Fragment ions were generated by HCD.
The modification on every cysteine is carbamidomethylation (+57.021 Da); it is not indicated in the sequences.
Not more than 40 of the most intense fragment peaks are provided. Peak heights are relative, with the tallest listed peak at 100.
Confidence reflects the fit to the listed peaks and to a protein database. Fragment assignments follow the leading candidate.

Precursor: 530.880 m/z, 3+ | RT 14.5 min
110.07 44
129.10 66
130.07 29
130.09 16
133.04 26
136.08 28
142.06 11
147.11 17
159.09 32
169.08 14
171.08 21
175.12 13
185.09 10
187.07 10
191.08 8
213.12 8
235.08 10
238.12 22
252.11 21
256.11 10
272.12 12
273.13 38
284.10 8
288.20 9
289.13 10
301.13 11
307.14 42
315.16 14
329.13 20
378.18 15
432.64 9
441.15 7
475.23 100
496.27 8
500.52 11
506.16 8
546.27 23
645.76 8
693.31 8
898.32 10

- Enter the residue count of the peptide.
  Residues: 13.

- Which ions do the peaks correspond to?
  147.11: y1 +K, 307.14: y2 +C, 378.18: y3 +A, 475.23: y4 +P, 238.12: y4++, 546.27: y5 +A, 693.31: y6 +M(+15.99), 645.76: y11++, 301.13: b2 +NW, 898.32: b7, 129.10: y1-H2O, 130.09: y1-NH3, 289.13: y2-H2O, 284.10: b2-NH3, 441.15: b7-NH3++, 273.13: a2, 187.07: int. GE, 252.11: int. NH, 329.13: int. PAC, 110.07: imm H, 133.04: imm C(cam), 159.09: imm W

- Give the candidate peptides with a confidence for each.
  NWNHCGEM(+15.99)APACK
Match confidence: very high

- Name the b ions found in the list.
  b2 and b7.

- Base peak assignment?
  m/z 475.23 corresponds to y4, i.e. the last 4 residues (PACK), charge 1+.

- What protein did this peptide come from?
  Folate receptor alpha (FOLR1, P15328), residues 85 to 97.

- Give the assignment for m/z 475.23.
  The ion y4 accounts for m/z 475.23: the last 4 residues (PACK), charge 1+.